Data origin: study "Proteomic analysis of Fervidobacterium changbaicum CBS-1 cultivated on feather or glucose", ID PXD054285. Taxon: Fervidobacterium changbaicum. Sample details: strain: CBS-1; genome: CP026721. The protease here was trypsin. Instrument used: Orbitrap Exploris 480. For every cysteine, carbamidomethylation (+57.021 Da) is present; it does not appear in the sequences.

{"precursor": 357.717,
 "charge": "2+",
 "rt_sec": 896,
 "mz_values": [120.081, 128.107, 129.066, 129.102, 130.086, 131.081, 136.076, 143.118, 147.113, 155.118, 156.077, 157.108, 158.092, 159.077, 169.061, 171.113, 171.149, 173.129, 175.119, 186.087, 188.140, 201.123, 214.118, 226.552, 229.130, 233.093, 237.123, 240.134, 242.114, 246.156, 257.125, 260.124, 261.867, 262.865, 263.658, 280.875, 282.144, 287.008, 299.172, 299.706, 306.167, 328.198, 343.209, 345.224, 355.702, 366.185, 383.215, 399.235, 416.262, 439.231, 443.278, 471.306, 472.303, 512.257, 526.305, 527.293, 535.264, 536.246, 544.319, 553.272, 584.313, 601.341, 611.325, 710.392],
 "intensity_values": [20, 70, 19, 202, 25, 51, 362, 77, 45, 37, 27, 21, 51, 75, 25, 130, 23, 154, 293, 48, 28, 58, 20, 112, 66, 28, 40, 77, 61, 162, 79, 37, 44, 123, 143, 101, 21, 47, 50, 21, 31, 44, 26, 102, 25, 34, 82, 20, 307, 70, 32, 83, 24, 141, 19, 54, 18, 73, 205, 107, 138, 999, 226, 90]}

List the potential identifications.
{"IGQAVAR": "confident"}

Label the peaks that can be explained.
143.118 [a2], 157.108 [y1-18], 158.092 [y1-17], 171.113 [b2], 175.119 [y1], 186.087 [internal GQ], 229.130 [y2-17], 246.156 [y2], 257.125 [internal GQA], 282.144 [b3-17], 299.172 [b3], 328.198 [y3-17], 345.224 [y3], 399.235 [y4-17], 416.262 [y4], 527.293 [y5-17], 544.319 [y5], 584.313 [y6-17], 601.341 [y6]
Likely interfering peptide: VTGTVVEHAR (3+), giving 201.123 [b2], 383.215 [y3], 512.257 [y4], 611.325 [y5], 710.392 [y6]